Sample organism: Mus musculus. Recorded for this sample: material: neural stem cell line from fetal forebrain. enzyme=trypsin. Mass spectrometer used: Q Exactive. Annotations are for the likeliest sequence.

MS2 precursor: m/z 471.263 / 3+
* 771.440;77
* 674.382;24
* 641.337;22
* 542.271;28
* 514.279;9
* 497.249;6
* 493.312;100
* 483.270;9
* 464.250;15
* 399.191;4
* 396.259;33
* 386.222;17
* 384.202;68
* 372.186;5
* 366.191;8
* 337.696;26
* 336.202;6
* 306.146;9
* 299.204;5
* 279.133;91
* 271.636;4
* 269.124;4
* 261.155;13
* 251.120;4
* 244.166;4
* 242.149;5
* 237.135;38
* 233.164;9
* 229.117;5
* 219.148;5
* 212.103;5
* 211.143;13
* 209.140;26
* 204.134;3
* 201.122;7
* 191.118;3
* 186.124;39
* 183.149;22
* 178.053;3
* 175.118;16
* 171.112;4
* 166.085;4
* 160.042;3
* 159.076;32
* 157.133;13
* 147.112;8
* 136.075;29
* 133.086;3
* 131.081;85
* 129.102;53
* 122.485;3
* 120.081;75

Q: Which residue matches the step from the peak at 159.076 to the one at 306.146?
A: Delta = 147.070; match: phenylalanine (F) (residue mass 147.068).

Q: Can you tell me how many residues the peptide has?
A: 13 residues in total.

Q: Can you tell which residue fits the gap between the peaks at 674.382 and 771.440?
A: gap=97.058; residue=proline (P); residue mass=97.053

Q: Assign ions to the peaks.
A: imm(F) = 120.081; a2 = 131.081; imm(Y) = 136.075; b2 = 159.076; internal LG = 171.112; internal PL-CO = 183.149; internal GK = 186.124; internal VH-CO = 209.140; internal PL = 211.143; internal VH = 237.135; b5²⁺ = 271.636; y2 = 279.133; internal LGK = 299.204; b3 = 306.146; internal VHV = 336.202; y6²⁺ = 337.696; internal FVH = 384.202; y7²⁺ = 386.222; internal PLGK = 396.259; y4 = 464.250; internal FVHV = 483.270; internal PPLGK = 493.312; a5 = 514.279; b5 = 542.271; b6 = 641.337; y6 = 674.382; y7 = 771.440

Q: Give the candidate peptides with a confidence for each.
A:
1. SAFVHVPPLGKPY (confidence 0.99)

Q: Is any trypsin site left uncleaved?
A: No missed sites.